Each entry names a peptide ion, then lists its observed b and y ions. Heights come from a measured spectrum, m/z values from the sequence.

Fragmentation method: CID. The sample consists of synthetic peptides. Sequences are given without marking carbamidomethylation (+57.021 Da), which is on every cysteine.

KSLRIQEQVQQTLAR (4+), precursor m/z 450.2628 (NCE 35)
[175.119, 38] = y(1)
[246.156, 115] = y(2)
[285.840, 77] = b(7)+++
[294.677, 38] = y(5)++
[328.526, 38] = b(8)+++
[359.240, 307] = y(3)
[361.549, 154] = b(9)+++
[404.235, 845] = b(10)+++
[428.256, 77] = b(7)++
[460.288, 346] = y(4)
[480.604, 154] = b(12)+++
[492.285, 577] = b(8)++
[518.298, 77] = b(13)+++
[541.819, 999] = b(9)++
[557.316, 77] = y(14)+++
[588.346, 384] = y(5)
[605.849, 346] = b(10)++
[669.878, 77] = b(11)++

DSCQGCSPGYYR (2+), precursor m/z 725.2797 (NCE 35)
[338.182, 280] = y(2)
[363.097, 60] = b(3)
[491.155, 90] = b(4)
[501.246, 70] = y(3)
[544.235, 30] = y(9)++
[548.177, 120] = b(5)
[558.267, 60] = y(4)
[624.250, 370] = y(10)++
[655.320, 999] = y(5)
[667.766, 70] = y(11)++
[708.208, 230] = b(6)
[742.352, 569] = y(6)
[795.240, 290] = b(7)
[892.292, 20] = b(8)
[902.383, 210] = y(7)
[949.314, 40] = b(9)
[959.404, 579] = y(8)
[1087.463, 190] = y(9)
[1112.377, 220] = b(10)
[1275.441, 80] = b(11)

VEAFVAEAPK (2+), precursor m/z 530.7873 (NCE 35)
[229.118, 310] = b(2)
[244.166, 50] = y(2)
[258.145, 20] = y(5)++
[300.155, 130] = b(3)
[315.203, 110] = y(3)
[416.732, 50] = y(8)++
[444.245, 90] = y(4)
[447.224, 140] = b(4)
[481.253, 20] = y(9)++
[515.282, 310] = y(5)
[546.292, 90] = b(5)
[614.351, 300] = y(6)
[617.329, 60] = b(6)
[746.372, 90] = b(7)
[761.419, 270] = y(7)
[817.409, 90] = b(8)
[832.456, 999] = y(8)
[914.462, 20] = b(9)
[961.499, 50] = y(9)

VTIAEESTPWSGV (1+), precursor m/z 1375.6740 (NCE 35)
[448.219, 40] = y(4)
[545.272, 999] = y(5)
[643.330, 80] = b(6)
[646.320, 190] = y(6)
[730.362, 40] = b(7)
[733.352, 170] = y(7)
[831.409, 300] = b(8)
[862.394, 120] = y(8)
[991.437, 130] = y(9)
[1062.474, 140] = y(10)
[1114.542, 250] = b(10)
[1175.558, 70] = y(11)
[1201.573, 460] = b(11)
[1258.595, 200] = b(12)
[1276.606, 50] = y(12)

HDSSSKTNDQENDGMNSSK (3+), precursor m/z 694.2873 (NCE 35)
[234.145, 89] = y(2)
[253.093, 200] = b(2)
[321.177, 155] = y(3)
[321.646, 67] = b(6)++
[340.125, 22] = b(3)
[372.170, 22] = b(7)++
[427.157, 89] = b(4)
[429.191, 200] = b(8)++
[435.220, 111] = y(4)
[486.704, 400] = b(9)++
[550.734, 22] = b(10)++
[566.260, 155] = y(5)
[612.743, 377] = y(11)++
[623.282, 555] = y(6)
[642.284, 422] = b(6)
[672.277, 444] = b(12)++
[720.289, 178] = y(13)++
[729.790, 422] = b(13)++
[738.309, 133] = y(7)
[743.332, 44] = b(7)
[758.301, 44] = b(14)++
[784.336, 44] = y(14)++
[823.821, 133] = b(15)++
[852.352, 311] = y(8)
[857.375, 67] = b(8)
[871.368, 200] = y(16)++
[880.842, 111] = b(16)++
[914.884, 755] = y(17)++
[924.358, 111] = b(17)++
[967.875, 444] = b(18)++
[972.402, 999] = b(9)
[981.394, 200] = y(9)
[1109.453, 289] = y(10)
[1224.480, 67] = y(11)
[1229.503, 44] = b(11)

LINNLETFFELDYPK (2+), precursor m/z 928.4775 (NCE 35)
[341.218, 60] = b(3)
[407.229, 999] = y(3)
[455.261, 110] = b(4)
[456.229, 30] = y(7)++
[522.256, 460] = y(4)
[529.763, 20] = y(8)++
[568.345, 200] = b(5)
[580.287, 10] = y(9)++
[635.340, 220] = y(5)
[644.808, 20] = y(10)++
[697.388, 110] = b(6)
[701.350, 50] = y(11)++
[758.372, 40] = y(12)++
[764.383, 400] = y(6)
[798.436, 140] = b(7)
[815.393, 330] = y(13)++
[871.935, 130] = y(14)++
[911.451, 589] = y(7)
[945.504, 110] = b(8)
[1058.519, 320] = y(8)
[1092.572, 180] = b(9)
[1159.567, 529] = y(9)
[1221.615, 220] = b(10)
[1288.610, 679] = y(10)
[1334.699, 370] = b(11)
[1401.694, 110] = y(11)
[1449.726, 699] = b(12)
[1515.737, 70] = y(12)
[1612.789, 40] = b(13)
[1629.780, 110] = y(13)

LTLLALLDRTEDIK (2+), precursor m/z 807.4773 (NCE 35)
[260.197, 210] = y(2)
[328.223, 30] = b(3)
[375.224, 40] = y(3)
[441.307, 10] = b(4)
[495.267, 10] = y(8)++
[504.266, 20] = y(4)
[512.344, 50] = b(5)
[587.327, 20] = y(10)++
[605.314, 20] = y(5)
[625.428, 50] = b(6)
[643.869, 40] = y(11)++
[677.882, 30] = b(12)++
[700.411, 60] = y(12)++
[738.512, 40] = b(7)
[750.935, 10] = y(13)++
[761.415, 360] = y(6)
[853.539, 80] = b(8)
[876.442, 130] = y(7)
[989.526, 150] = y(8)
[1009.640, 50] = b(9)
[1102.610, 150] = y(9)
[1110.688, 30] = b(10)
[1173.647, 120] = y(10)
[1239.731, 120] = b(11)
[1286.731, 30] = y(11)
[1354.758, 999] = b(12)
[1467.842, 180] = b(13)

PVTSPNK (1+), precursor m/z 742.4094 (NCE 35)
[261.156, 60] = y(2)
[298.176, 40] = b(3)
[358.208, 999] = y(3)
[385.208, 190] = b(4)
[445.241, 270] = y(4)
[482.261, 40] = b(5)
[546.288, 509] = y(5)
[596.304, 210] = b(6)
[645.357, 140] = y(6)

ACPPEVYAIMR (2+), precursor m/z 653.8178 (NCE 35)
[232.075, 30] = b(2)
[538.284, 999] = y(9)++
[978.508, 10] = y(8)
[1075.560, 230] = y(9)

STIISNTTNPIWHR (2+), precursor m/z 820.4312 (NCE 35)
[302.171, 45] = b(3)
[312.178, 91] = y(2)
[415.255, 91] = b(4)
[498.257, 227] = y(3)
[502.287, 91] = b(5)
[512.770, 91] = y(8)++
[569.791, 136] = y(9)++
[611.341, 45] = y(4)
[613.307, 500] = y(10)++
[616.330, 91] = b(6)
[669.849, 136] = y(11)++
[708.394, 454] = y(5)
[717.378, 409] = b(7)
[726.391, 636] = y(12)++
[733.375, 227] = b(13)++
[776.915, 999] = y(13)++
[923.485, 136] = y(7)
[1024.532, 182] = y(8)
[1138.575, 182] = y(9)
[1142.605, 91] = b(11)
[1225.607, 272] = y(10)
[1338.691, 182] = y(11)
[1465.743, 182] = b(13)